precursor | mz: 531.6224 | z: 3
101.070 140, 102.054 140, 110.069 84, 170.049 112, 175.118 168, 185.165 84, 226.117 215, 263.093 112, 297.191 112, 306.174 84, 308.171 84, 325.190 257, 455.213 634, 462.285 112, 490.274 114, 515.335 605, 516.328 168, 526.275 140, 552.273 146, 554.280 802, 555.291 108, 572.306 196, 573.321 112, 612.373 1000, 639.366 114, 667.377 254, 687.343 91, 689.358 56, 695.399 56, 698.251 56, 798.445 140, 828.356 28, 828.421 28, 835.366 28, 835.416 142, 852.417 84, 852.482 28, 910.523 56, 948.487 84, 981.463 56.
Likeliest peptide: (+144.10)-YM(+15.99)VIQGEPGAVIR
How sure: almost certain
PTMs: an iTRAQ 4-plex tag on the N-terminus and oxidation on M2; Error: -3.8 ppm; Share of listed intensity explained: 74%; Bonds covered: 9 of 12; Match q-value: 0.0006
Annotated peaks:
612.373: y6
554.280: b3
455.213: b2
515.335: y5
325.190: internal PGAV
667.377: b4
226.117: internal PGA
175.118: y1
835.416: b6-NH3
101.070: Imm-Q
102.054: Imm-E
526.275: a3
798.445: y8
639.366: a4
490.274: b3-CH4SO
555.291: b3 isotope
308.171: b1
852.417: b6
981.463: b7

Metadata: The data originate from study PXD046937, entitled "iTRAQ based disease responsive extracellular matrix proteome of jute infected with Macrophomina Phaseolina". Species of origin: Corchorus olitorius. The sample: run type: fraction series; material: seedling extracellular matrix; extract: CaCl2-extracted cell wall proteins; itraq mix: uninfected control (114), Macrophomina phaseolina infected 24 h (115), 48 h (116), 96 h (117); fraction: SCX fraction 5. Cleavage enzyme: trypsin. Instrument used: TripleTOF 6600.